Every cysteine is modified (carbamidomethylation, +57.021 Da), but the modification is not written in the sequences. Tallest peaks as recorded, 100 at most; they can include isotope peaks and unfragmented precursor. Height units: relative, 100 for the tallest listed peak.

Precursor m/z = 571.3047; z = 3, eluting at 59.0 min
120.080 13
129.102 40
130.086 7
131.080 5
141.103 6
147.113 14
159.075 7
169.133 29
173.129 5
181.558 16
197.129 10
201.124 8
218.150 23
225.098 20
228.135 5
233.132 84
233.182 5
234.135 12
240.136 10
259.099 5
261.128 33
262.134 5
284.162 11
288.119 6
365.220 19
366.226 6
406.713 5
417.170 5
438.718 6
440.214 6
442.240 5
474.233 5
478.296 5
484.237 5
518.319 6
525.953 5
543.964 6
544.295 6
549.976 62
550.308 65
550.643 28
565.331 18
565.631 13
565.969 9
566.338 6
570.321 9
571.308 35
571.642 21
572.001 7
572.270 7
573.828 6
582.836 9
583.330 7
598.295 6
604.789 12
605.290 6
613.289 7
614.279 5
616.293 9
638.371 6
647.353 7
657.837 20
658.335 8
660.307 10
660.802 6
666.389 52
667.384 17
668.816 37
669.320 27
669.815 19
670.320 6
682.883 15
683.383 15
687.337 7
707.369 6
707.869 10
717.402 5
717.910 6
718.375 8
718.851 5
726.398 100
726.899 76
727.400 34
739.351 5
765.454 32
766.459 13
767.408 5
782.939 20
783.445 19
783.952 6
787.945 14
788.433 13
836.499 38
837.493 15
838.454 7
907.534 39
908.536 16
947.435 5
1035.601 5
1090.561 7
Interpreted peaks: {"120.080": "F immonium", "129.102": "y1-H2O", "130.086": "y1-NH3", "131.080": "int. SA-CO", "147.113": "y1", "159.075": "int. SA", "197.129": "b2-CH4SO", "201.124": "y2-NH3", "218.150": "y2", "233.132": "a2", "234.135": "a2 iso1", "261.128": "b2", "262.134": "b2 iso1", "284.162": "b3-CH4SO", "288.119": "int. SAE", "365.220": "y3", "366.226": "y3 iso1", "438.718": "b8(2+)", "474.233": "b9(2+)", "478.296": "y4", "518.319": "y10(2+)", "549.976": "precursor-CH4SO(3+)", "550.308": "precursor-CH4SO(3+) iso1", "550.643": "precursor-CH4SO(3+) iso2", "565.331": "y5", "565.631": "precursor-NH3(3+)", "565.969": "precursor-NH3(3+) iso1", "566.338": "y5 iso1", "571.308": "precursor(3+)", "571.642": "precursor(3+) iso1", "573.828": "y11-H2O(2+)", "582.836": "y11(2+)", "613.289": "b6-CH4SO", "647.353": "y12(2+)", "666.389": "y6", "682.883": "y13(2+)", "683.383": "y13(2+) iso1", "717.402": "y14-H2O(2+)", "726.398": "y14(2+)", "726.899": "y14(2+) iso1", "727.400": "y14(2+) iso2", "765.454": "y7", "766.459": "y7 iso1", "782.939": "y15(2+)", "783.445": "y15(2+) iso1", "783.952": "y15(2+) iso2", "836.499": "y8", "907.534": "y9", "908.536": "y9 iso1", "947.435": "b9", "1035.601": "y10"}
Assignment: M(+15.99)LSAEEKAAVTSLFAK, 99%
Formula: C75H126N18O25S
Calculated mass: 1710.8862 Da
Precursor error: +3.5 ppm
Share of listed intensity explained: 70%
Source protein: Hemoglobin fetal subunit beta (P02081)
Species: Bos taurus
Precursor neutral mass: 1710.892 Da

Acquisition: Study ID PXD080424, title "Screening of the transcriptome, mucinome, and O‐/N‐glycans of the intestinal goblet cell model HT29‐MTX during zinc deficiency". This one is from Homo sapiens. The protease used was trypsin. The fragmentation method was HCD, and the measurements were made on Orbitrap Eclipse.